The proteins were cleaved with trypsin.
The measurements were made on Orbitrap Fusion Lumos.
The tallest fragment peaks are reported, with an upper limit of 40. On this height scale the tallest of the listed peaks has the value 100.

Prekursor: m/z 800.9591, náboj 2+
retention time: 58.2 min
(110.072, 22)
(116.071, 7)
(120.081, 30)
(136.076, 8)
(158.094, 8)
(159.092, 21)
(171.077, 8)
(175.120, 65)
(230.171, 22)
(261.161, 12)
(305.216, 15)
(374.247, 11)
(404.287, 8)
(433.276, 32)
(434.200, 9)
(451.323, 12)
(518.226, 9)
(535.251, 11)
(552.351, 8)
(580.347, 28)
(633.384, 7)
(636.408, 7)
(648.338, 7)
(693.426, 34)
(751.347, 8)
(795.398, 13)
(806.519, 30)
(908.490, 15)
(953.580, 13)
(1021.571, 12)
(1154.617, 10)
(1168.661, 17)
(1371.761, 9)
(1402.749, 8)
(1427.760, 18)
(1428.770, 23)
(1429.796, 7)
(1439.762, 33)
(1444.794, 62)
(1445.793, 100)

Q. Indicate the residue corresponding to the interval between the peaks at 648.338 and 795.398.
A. The match is phenylalanine (F): gap 147.060, residue mass 147.068.

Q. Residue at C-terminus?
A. Arginine (R)

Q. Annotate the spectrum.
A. 175.120 = y1 +R, 434.200 = y4 +GSD, 535.251 = y5 +T, 648.338 = y6 +L, 795.398 = y7 +F, 908.490 = y8 +L, 1021.571 = y9 +L, 1168.661 = y10 +F, 433.276 = b1 +(tmtpro)-Q, 580.347 = b2 +F, 693.426 = b3 +L, 806.519 = b4 +L, 953.580 = b5 +F, 158.094 = y1-NH3, 518.226 = y5-NH3, 552.351 = a2, 261.161 = int(FL), 374.247 = int(FLL), 120.081 = imm(F), 305.216 = cleaved tag

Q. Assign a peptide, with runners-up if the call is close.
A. (tmtpro)-QFLLFLTGSDR (very strong, 99%)

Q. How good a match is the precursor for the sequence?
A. theoretical_mz=800.9545; error=+5.7 ppm.

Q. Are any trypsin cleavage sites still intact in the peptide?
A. No.

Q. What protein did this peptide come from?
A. Probable E3 ubiquitin-protein ligase HERC4 (Herc4, Q6PAV2), residues 986 to 996.

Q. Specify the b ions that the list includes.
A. b1, b2, b3, b4 and b5.